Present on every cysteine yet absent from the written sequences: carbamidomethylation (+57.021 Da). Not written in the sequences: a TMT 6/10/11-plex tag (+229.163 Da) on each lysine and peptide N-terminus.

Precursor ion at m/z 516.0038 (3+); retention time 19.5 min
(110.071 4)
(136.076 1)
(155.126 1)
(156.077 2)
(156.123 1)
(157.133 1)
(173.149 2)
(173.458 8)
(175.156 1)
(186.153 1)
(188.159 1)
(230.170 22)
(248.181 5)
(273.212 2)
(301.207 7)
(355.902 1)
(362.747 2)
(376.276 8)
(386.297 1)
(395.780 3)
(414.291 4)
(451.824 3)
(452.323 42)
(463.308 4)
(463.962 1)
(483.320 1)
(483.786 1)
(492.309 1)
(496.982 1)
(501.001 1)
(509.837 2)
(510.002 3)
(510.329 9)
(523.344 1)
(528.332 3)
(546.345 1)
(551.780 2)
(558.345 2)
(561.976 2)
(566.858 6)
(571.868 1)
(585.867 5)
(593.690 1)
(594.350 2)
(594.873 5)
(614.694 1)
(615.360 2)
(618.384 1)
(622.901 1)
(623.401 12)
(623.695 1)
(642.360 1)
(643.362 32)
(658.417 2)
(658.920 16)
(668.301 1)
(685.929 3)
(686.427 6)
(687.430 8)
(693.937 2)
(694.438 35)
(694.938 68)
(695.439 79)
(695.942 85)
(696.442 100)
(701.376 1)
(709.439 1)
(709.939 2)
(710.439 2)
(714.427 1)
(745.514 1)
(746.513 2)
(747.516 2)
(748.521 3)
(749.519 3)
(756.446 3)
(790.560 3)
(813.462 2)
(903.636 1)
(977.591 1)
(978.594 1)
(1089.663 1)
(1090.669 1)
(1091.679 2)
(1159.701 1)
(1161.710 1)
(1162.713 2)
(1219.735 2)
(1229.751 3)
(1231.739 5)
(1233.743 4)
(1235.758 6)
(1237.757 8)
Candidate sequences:
1. ALNDLGKK [99%]
Modifications: only the fixed ones; Precursor error: +2.4 ppm; Backbone bonds with an ion: 7 of 7; Source protein: Heat shock 70 kDa protein 4L (HSPA4L, O95757); Taxon: Homo sapiens; Precursor neutral mass: 1544.990 Da; Residues whose order the peaks leave open: none
Fragment matches: {"230.170": "intact tag", "273.212": "a1", "301.207": "b1", "376.276": "y1", "386.297": "a2", "395.780": "y3^2+", "414.291": "b2", "452.323": "y4^2+", "509.837": "y5^2+", "510.002": "precursor-H2O^3+", "510.329": "precursor-NH3^3+", "528.332": "b3", "558.345": "y6-NH3^2+", "566.858": "y6^2+", "585.867": "b7^2+", "623.401": "y7^2+", "643.362": "b4", "756.446": "b5", "790.560": "y3", "813.462": "b6", "903.636": "y4"}

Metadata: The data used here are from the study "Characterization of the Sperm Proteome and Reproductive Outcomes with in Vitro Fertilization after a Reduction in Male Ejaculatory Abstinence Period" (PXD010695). The sample was taken from Homo sapiens. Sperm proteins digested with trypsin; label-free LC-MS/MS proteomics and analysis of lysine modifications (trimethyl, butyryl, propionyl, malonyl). Sample details: material: sperm from semen; clinical group: normal. Digest: trypsin. The peptide ions were fragmented by HCD; the mass spectrometer was Orbitrap Fusion.